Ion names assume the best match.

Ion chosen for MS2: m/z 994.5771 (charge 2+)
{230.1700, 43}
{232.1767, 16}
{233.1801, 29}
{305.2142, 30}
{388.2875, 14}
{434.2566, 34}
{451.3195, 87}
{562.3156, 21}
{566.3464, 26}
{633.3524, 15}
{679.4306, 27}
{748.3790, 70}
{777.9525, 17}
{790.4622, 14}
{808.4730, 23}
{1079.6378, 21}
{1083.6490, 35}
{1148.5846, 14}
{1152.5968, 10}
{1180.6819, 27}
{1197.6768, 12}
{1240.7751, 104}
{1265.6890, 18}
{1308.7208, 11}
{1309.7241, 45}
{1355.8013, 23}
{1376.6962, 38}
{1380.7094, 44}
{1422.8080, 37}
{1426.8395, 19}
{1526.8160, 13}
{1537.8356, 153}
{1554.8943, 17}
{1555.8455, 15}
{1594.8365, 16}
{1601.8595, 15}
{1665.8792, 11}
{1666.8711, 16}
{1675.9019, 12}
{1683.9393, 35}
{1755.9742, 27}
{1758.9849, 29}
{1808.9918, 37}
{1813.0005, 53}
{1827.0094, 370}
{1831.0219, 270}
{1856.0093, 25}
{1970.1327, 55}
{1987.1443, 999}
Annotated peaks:
451.32  y1 +K[TMTpro]
566.35  y2 +D
679.43  y3 +L
808.47  y4 +E
1240.78  y5 +K[TMTpro]
1355.80  y6 +D
1426.84  y7 +A
1554.89  y8 +Q
777.95  y8^2
434.26  b1 +[TMTpro]-E
562.32  b2 +Q
633.35  b3 +A
748.38  b4 +D
1180.68  b5 +K[TMTpro]
1309.72  b6 +E
1422.81  b7 +L
1537.84  b8 +D
790.46  y4-H2O
305.21  whole tag
Best candidate: [TMTpro]-EQADK[TMTpro]ELDK[TMTpro] - 99%
Formula: C68[13C]21H149N15[15N]6O28
Calculated mass: 1987.1408 Da
Mass error: -0.6 ppm
Matched intensity: 26%
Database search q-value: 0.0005
From protein: Exopolyphosphatase PRUNE1 (Prune1, Q6AYG3)
Position in protein: 382-390

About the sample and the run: Material from Rattus norvegicus was analysed. The sample: material: hippocampus; time: aged (70 weeks old at start); tmt mix: ethanol gavage and water gavage rats; fraction: 19. The protease here was trypsin. The instrument used was Q Exactive HF.